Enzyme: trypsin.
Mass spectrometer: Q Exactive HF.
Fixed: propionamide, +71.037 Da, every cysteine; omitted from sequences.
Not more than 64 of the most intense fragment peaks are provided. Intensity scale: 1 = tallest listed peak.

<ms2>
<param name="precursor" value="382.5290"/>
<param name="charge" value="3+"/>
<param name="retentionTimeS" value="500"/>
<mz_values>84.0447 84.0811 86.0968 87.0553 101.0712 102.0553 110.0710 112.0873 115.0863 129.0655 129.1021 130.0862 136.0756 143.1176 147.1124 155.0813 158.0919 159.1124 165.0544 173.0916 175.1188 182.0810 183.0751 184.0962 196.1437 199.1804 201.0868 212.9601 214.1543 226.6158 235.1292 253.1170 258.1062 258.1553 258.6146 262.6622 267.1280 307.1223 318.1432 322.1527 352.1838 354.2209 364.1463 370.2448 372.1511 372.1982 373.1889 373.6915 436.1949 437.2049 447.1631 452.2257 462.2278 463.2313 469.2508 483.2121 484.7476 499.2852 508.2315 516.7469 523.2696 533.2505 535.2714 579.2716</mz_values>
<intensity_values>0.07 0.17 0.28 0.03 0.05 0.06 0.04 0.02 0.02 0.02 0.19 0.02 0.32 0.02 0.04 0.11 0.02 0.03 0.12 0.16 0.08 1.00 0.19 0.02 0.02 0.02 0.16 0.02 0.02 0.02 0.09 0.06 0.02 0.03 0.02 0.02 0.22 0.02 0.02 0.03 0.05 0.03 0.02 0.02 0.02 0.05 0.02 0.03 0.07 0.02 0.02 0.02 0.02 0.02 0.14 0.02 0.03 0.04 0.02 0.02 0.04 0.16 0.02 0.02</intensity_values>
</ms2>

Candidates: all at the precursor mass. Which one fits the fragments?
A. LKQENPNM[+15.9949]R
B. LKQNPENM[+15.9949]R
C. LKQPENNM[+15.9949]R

A; LKQENPNM[+15.9949]R. In terms of matched b and y ions, the counts are 8 for A, 5 for B and 5 for C.

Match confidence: high
Fragment annotation: 84.0447 imm. E-H2O; 84.0811 imm. K-NH3; 86.0968 imm. L/I; 87.0553 imm. N; 101.0712 imm. Q; 102.0553 imm. E; 112.0873 imm. R-NH3; 158.0919 y(1)-NH3+; 175.1188 y(1)+; 235.1292 y(4)-CH4SO++; 258.1553 y(2)-CH4SO+; 258.6146 y(4)-NH3++; 267.1280 y(4)++; 322.1527 y(2)+; 370.2448 b(3)+; 372.1511 int QEN; 372.1982 y(3)-CH4SO+; 436.1949 y(3)+; 469.2508 y(4)-CH4SO+; 484.7476 y(8)-CH4SO++; 499.2852 b(4)+; 508.2315 y(8)-NH3++; 516.7469 y(8)++; 533.2505 y(4)+